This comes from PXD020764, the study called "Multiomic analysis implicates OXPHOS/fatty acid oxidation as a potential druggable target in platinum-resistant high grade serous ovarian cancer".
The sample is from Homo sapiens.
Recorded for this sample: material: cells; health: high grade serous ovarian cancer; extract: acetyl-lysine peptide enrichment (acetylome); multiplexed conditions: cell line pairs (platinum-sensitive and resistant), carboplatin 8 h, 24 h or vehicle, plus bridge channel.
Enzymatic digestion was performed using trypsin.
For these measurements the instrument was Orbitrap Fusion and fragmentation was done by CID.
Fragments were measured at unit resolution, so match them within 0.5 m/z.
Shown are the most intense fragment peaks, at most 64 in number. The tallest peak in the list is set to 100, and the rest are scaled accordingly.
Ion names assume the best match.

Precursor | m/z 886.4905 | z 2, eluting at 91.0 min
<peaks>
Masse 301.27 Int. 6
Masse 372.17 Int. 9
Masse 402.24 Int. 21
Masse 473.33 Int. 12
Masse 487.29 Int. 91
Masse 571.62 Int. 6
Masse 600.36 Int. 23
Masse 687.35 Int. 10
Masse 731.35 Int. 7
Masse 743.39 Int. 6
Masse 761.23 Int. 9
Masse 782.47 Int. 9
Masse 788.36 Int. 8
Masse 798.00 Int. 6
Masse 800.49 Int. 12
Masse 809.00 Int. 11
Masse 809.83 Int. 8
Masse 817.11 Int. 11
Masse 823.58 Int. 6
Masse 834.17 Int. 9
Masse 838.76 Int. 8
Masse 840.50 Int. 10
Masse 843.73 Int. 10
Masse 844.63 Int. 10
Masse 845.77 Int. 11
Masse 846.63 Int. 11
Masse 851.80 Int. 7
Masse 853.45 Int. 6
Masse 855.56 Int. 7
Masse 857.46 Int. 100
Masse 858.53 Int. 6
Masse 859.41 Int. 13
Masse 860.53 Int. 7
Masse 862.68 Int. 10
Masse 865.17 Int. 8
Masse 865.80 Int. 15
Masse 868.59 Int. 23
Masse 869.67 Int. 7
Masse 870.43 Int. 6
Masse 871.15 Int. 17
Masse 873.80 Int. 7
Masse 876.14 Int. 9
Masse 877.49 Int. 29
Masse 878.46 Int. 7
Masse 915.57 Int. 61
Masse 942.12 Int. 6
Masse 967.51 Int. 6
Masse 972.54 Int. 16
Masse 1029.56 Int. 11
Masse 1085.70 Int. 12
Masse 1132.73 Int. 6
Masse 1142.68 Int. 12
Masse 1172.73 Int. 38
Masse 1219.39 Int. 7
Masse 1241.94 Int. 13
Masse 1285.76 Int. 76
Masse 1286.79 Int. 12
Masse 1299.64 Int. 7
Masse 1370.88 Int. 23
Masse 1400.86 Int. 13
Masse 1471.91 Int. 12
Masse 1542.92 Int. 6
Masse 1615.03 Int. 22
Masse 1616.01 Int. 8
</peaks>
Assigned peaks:
* 402.24 = y3 +GK[Acetyl]R
* 743.39 = y6 +LVE
* 857.46 = y7 +N
* 972.54 = y8 +D
* 1085.70 = y9 +L
* 1172.73 = y10 +S
* 1285.76 = y11 +I
* 1400.86 = y12 +D
* 1471.91 = y13 +A
* 301.27 = b1 +[TMT6plex]-A
* 372.17 = b2 +A
* 487.29 = b3 +D
* 600.36 = b4 +I
* 687.35 = b5 +S
* 800.49 = b6 +L
* 915.57 = b7 +D
* 1029.56 = b8 +N
* 1142.68 = b9 +L
* 1241.94 = b10 +V
* 1370.88 = b11 +E
* 840.50 = y7-NH3
* 782.47 = b6-H2O
* 877.49 = p-H2O^2
* 858.53 = y7 M+1
* 1286.79 = y11 M+1
Top hit: [TMT6plex]-AADISLDNLVEGK[Acetyl]R - 99%
Formula: C73[13C]4H131N20[15N]O26
Calculated mass: 1770.9679 Da
Precursor mass error: -0.8 ppm
Explained intensity: 63%
Cleavages seen: 11 of 13
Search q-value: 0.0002
Protein: TP53-binding protein 1 (TP53BP1, Q12888)
Position in protein: 1614-1627
Protein's organism: Homo sapiens